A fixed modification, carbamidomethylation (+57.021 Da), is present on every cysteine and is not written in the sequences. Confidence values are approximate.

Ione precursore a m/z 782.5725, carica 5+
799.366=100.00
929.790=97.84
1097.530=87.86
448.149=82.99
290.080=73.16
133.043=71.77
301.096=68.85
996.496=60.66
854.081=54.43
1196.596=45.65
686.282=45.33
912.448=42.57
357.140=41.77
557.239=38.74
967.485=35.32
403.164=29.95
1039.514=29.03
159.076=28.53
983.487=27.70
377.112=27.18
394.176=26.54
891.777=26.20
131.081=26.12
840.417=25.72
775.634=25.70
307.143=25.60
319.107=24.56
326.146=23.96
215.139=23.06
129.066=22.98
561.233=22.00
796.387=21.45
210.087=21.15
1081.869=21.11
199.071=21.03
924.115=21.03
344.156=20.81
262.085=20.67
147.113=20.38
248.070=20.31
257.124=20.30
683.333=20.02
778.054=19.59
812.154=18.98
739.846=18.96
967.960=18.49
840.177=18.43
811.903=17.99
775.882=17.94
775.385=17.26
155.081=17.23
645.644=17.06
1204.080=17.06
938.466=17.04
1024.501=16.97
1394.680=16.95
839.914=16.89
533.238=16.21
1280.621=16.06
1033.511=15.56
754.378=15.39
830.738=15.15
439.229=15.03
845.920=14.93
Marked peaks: none
Leading candidate: not identified
Measured neutral mass: 3907.826 Da

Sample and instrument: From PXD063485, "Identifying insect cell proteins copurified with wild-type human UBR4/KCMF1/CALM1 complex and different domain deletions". Sampled organism(s): Trichoplusia ni. Recorded for this sample: strain: High Five cells; material: purified recombinant human UBR4/KCMF1/CALM1 complex with copurified insect proteins; extract: HisTrap affinity and size-exclusion purification. Proteolysis was carried out with trypsin. Tandem mass spectra were obtained on Orbitrap Exploris 480 by means of HCD fragmentation.